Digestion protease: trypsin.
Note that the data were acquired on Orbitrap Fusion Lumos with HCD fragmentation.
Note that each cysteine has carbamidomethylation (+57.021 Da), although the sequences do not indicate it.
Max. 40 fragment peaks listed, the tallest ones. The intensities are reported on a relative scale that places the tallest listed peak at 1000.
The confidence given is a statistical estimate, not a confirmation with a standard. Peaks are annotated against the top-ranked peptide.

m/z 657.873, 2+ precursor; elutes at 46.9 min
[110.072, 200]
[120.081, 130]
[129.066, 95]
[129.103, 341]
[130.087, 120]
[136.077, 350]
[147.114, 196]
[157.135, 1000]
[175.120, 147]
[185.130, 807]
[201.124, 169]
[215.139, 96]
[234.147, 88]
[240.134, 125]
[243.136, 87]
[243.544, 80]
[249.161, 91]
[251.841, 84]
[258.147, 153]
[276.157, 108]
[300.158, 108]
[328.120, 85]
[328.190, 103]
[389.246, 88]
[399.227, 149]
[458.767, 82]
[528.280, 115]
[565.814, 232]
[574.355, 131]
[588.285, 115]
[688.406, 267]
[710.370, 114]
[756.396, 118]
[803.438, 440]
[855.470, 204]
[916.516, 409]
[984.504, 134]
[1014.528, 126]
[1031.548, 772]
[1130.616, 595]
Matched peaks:
m/z 147.114: y(1)
m/z 276.157: y(2)
m/z 389.246: y(3)
m/z 574.355: y(5)
m/z 688.406: y(6)
m/z 803.438: y(7)
m/z 916.516: y(8)
m/z 458.767: y(8)^2+
m/z 1031.548: y(9)
m/z 1130.616: y(10)
m/z 565.814: y(10)^2+
m/z 185.130: b(2)
m/z 399.227: b(4)
m/z 129.103: y(1)-H2O
m/z 130.087: y(1)-NH3
m/z 258.147: y(2)-H2O
m/z 1014.528: y(9)-NH3
m/z 157.135: a(2)
m/z 243.136: int. IE
m/z 328.190: int. IVD
Candidate sequences:
1) AIVDLDNGKIEK - 0.99
Chemical formula: C57H99N15O20 | Share of listed intensity explained: 70% | Observed mass: 1313.731 Da | Residues the ladder does not order: A1-I2, G8-K9